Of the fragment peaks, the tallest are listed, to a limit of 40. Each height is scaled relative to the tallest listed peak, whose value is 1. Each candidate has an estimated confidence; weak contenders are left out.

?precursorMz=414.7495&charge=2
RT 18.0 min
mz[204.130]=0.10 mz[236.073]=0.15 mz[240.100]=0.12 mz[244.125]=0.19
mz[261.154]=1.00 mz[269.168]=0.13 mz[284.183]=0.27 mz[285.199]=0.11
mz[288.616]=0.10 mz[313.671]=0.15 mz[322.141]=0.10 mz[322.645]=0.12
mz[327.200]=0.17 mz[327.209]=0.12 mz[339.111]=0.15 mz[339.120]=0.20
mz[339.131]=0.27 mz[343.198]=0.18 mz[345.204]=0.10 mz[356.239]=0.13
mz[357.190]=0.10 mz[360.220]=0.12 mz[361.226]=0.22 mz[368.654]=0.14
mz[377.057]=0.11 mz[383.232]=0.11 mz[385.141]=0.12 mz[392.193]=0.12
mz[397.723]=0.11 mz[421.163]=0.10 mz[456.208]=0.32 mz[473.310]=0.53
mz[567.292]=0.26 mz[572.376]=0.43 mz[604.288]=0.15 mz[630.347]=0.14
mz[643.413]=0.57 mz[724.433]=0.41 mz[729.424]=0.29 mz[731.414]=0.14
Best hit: NAAVIVNK
Estimated probability: 99%
Modified residues: none | Theoretical neutral mass: 827.4865 Da | Precursor error: -2.5 ppm | Matched intensity: 40% | Bonds covered: 5 of 7 | Protein match: Large ribosomal subunit protein uL14 (rplN, B8H4E4) | Residues: 82-89 | Neutral mass: 827.484 Da | Residues the ladder does not order: N1-A2, N7-K8
Fragment annotation: 240.100 is b3-NH3; 244.125 is y2-NH3; 261.154 is y2; 327.200 is internal IVN; 343.198 is y3-NH3; 360.220 is y3; 473.310 is y4; 572.376 is y5; 643.413 is y6

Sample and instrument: Derived from Caulobacter vibrioides NA1000. Washed cell pellets lysed by pressure disruption with 0.01% SDS; FASP with DTT/iodoacetamide and overnight trypsin digestion; nanoElute C18 25 cm nano-LC coupled to timsTOF Pro, DDA-PASEF, Mascot search. Digestion protease: trypsin. MS used: timsTOF Pro.